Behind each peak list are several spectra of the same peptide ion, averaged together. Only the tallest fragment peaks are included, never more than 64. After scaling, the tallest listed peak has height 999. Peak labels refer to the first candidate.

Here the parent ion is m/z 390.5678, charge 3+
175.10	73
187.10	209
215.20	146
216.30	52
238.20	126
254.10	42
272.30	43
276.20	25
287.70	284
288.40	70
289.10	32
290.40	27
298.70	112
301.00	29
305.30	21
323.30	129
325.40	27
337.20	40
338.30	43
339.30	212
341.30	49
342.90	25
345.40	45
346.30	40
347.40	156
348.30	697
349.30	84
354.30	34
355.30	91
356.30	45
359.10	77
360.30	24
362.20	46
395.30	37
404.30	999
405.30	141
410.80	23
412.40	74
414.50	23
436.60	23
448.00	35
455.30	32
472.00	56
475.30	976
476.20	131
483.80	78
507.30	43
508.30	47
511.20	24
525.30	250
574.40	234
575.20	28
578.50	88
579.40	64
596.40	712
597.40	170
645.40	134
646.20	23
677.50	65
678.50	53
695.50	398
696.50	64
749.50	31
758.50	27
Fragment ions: 276.20 y2 +EK | 404.30 y4 +GA | 475.30 y5 +A | 238.20 y5^2+ | 574.40 y6 +V | 287.70 y6^2+ | 645.40 y7 +A | 323.30 y7^2+ | 758.50 y8 +L | 525.30 b5 | 596.40 b6 +A | 298.70 b6^2+ | 695.50 b7 +V | 348.30 b7^2+ | 395.30 b4-NH3 | 677.50 b7-H2O | 339.30 b7-H2O^2+ | 405.30 y4 iso1 | 476.20 y5 iso1 | 597.40 b6 iso1 | 696.50 b7 iso1
Possible sequences:
1) QVAILAVAGAEK [firm, 99%]
PTMs: none | Theoretical neutral mass: 1168.6816 Da | Intensity explained: 72% | Bond coverage: 6 of 11 | Organism: Escherichia coli

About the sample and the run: Organism(s): Escherichia coli. The fragments were produced by CID. Fragment m/z values are accurate only to about 0.5.